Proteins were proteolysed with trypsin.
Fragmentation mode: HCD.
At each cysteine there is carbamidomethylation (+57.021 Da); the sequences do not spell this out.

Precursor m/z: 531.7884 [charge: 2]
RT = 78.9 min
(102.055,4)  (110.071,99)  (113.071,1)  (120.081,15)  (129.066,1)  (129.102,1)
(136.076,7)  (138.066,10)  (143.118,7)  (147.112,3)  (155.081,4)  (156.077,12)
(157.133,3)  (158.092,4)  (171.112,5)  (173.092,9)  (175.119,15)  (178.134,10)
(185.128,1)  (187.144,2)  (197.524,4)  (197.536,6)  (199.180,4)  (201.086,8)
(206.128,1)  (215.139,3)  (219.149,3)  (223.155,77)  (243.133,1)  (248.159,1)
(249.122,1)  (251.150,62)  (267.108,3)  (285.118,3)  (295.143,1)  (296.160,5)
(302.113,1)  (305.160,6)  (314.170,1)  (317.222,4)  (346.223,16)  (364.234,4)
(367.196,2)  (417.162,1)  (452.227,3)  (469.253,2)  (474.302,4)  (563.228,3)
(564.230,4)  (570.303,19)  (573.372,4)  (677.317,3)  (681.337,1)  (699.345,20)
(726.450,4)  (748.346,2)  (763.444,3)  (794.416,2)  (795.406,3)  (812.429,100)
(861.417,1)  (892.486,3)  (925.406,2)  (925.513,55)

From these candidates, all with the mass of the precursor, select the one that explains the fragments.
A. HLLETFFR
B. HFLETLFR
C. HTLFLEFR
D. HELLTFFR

A, i.e. HLLETFFR.

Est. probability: 99%
Fragment annotation:
175.119 y(1)
469.253 y(3)
570.303 y(4)
699.345 y(5)
812.429 y(6)
925.513 y(7)
251.150 b(2)
364.234 b(3)
158.092 y(1)-NH3
305.160 y(2)-NH3
452.227 y(3)-NH3
681.337 y(5)-H2O
794.416 y(6)-H2O
795.406 y(6)-NH3
346.223 b(3)-H2O
223.155 a(2)
215.139 LE-CO internal
243.133 LE internal
249.122 TF internal
295.143 FF internal
102.055 imm. E
110.071 imm. H
120.081 imm. F